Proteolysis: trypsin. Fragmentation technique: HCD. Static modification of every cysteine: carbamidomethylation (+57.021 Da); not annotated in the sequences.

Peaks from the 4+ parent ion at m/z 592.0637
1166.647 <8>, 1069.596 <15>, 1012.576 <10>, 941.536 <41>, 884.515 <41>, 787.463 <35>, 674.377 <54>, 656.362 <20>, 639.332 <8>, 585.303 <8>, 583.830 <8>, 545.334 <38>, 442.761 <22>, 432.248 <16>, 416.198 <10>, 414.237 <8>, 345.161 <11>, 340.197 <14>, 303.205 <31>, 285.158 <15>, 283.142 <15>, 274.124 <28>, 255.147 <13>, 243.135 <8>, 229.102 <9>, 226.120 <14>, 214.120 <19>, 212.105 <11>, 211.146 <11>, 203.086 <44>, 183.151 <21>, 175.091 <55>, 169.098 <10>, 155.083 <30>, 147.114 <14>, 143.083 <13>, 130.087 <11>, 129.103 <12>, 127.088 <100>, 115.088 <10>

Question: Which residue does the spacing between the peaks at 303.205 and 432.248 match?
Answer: Here the gap is 129.043, a match for glutamate (E) with its residue mass of 129.043.

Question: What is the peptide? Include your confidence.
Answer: {"AMAAAAQDKGQVGPGAGPLELEGVK": "99%"}

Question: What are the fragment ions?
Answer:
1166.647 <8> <y12>, 1069.596 <15> <y11>, 1012.576 <10> <y10>, 941.536 <41> <y9>, 884.515 <41> <y8>, 787.463 <35> <y7>, 674.377 <54> <y6>, 656.362 <20> <y6-H2O>, 639.332 <8> <n/a>, 585.303 <8> <n/a>, 583.830 <8> <y12++>, 545.334 <38> <y5>, 442.761 <22> <y8++>, 432.248 <16> <y4>, 416.198 <10> <b5>, 414.237 <8> <y4-H2O>, 345.161 <11> <b4>, 340.197 <14> <n/a>, 303.205 <31> <y3>, 285.158 <15> <int. GQV>, 283.142 <15> <int. GPGA>, 274.124 <28> <b3>, 255.147 <13> <n/a>, 243.135 <8> <int. LE>, 229.102 <9> <n/a>, 226.120 <14> <int. PGA>, 214.120 <19> <int. AAA>, 212.105 <11> <int. GPG>, 211.146 <11> <int. PL>, 203.086 <44> <b2>, 183.151 <21> <int. PL-CO>, 175.091 <55> <a2>, 169.098 <10> <n/a>, 155.083 <30> <int. GP>, 147.114 <14> <y1>, 143.083 <13> <int. AA>, 130.087 <11> <y1-NH3>, 129.103 <12> <y1-H2O>, 127.088 <100> <int. GP-CO>, 115.088 <10> <int. AA-CO>

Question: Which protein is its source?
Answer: Vasorin (VASN, Q6EMK4), residues 604 to 628.